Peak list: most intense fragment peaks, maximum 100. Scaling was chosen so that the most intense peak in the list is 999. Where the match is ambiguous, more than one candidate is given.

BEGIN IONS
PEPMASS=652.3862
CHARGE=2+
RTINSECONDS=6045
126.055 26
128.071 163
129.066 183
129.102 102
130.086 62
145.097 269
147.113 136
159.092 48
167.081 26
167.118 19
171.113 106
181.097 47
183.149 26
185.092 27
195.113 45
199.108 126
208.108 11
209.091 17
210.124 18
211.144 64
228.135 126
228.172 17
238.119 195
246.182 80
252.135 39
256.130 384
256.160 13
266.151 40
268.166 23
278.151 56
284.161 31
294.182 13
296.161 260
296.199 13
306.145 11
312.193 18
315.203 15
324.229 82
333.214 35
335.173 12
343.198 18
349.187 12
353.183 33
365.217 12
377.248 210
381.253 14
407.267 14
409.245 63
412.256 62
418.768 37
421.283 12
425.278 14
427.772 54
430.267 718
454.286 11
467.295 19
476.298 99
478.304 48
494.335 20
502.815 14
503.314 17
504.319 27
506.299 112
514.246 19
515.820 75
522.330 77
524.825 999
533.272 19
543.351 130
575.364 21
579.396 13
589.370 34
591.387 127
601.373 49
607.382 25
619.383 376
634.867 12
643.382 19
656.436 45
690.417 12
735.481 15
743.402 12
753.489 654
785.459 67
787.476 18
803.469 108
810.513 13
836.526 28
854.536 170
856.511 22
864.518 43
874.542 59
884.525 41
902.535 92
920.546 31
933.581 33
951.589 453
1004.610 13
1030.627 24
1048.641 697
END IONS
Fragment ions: 147.11 is y1, 246.18 is y2, 333.21 is y3, 430.27 is y4, 543.35 is y5, 656.44 is y6, 753.49 is y7, 377.25 is y7 2+, 854.54 is y8, 427.77 is y8 2+, 951.59 is y9, 476.30 is y9 2+, 1048.64 is y10, 524.83 is y10 2+, 128.07 is b1, 256.13 is b2, 353.18 is b3, 129.10 is y1-H2O, 130.09 is y1-NH3, 228.17 is y2-H2O, 315.20 is y3-H2O, 412.26 is y4-H2O, 735.48 is y7-H2O, 836.53 is y8-H2O, 418.77 is y8-H2O 2+, 933.58 is y9-H2O, 467.30 is y9-H2O 2+, 1030.63 is y10-H2O, 515.82 is y10-H2O 2+, 238.12 is b2-H2O, 335.17 is b3-H2O, 533.27 is b5-H2O, 228.14 is a2, 643.38 is parent-H2O 2+, 167.08 is PS-H2O internal, 167.12 is PP-CO internal, 171.11 is PT-CO internal, 181.10 is PT-H2O internal, 183.15 is PL-CO internal, 185.09 is PS internal, 195.11 is PP internal, 199.11 is PT internal, 211.14 is PL internal, 266.15 is PSV-H2O internal, 278.15 is PPT-H2O internal, 284.16 is PSV internal, 294.18 is TPL-H2O internal, 296.16 is PPT internal, 312.19 is TPL internal, 324.23 is PLL internal, 409.25 is PTPL internal, 421.28 is PLLP internal, 425.28 is TPLL internal, 506.30 is PPTPL internal, 522.33 is PTPLL internal, 607.38 is PLLPSV internal, 619.38 is PPTPLL internal
Match: [+27.9949]-VQPPTPLLPSVK
Posterior probability: 0.80
Measured neutral mass: 1302.758 Da

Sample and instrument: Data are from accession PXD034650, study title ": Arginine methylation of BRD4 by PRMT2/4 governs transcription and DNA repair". The specimen is from Homo sapiens. Experimental condition: strain: HEK293T; material: Myc-BRD4 immunoprecipitate gel band; genotype: overexpression of Myc-BRD4. Proteolytic enzyme: trypsin. Fragmentation: HCD; instrument: Orbitrap Fusion Lumos.